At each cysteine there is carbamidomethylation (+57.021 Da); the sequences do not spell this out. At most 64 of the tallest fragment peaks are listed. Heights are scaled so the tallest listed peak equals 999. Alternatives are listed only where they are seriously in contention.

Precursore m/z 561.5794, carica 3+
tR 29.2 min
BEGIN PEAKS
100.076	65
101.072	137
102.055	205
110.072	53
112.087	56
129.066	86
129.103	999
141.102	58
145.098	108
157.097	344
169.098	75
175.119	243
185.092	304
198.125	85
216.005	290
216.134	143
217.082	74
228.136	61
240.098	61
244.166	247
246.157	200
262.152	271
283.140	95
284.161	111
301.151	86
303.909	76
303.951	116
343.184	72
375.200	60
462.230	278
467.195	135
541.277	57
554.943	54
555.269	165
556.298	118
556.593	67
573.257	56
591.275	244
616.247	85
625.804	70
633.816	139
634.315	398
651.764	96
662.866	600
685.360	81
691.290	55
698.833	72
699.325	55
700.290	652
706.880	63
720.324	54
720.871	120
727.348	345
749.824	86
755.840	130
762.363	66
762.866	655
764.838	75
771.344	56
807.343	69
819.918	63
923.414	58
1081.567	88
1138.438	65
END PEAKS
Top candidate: SPVPAEDESHEQDSR (0.99)
Modified residues: none
Chemical formula: C67H103N21O30
Error: -0.9 ppm
Backbone bonds with an ion: 7 of 14
Protein match: Mitotic interactor and substrate of PLK1 (Misp, Q9D279)
Taxon: Mus musculus
Peptide ends: one end was not made by the enzyme
Stretches of unproven order: S1-P2, E6-S9, H10-D13
Fragment ions: 101.072 [immonium Q] | 102.055 [immonium E] | 110.072 [immonium H] | 112.087 [immonium R-17] | 157.097 [a2] | 175.119 [y1] | 185.092 [b2] | 262.152 [y2] | 284.161 [b3] | 467.195 [y12^3+] | 616.247 [y10^2+] | 651.764 [y11^2+] | 691.290 [y12-18^2+] | 700.290 [y12^2+] | 749.824 [y13^2+] | 771.344 [y6]

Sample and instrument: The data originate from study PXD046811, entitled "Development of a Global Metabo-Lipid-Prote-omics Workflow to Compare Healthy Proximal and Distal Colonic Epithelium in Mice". Sample species: Mus musculus. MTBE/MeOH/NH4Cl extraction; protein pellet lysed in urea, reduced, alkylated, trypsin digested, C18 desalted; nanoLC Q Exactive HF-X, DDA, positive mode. The sample: genotype: wild type; health: healthy. The proteins had been digested by trypsin. Fragmentation was carried out by HCD, with Q Exactive HF-X as the instrument.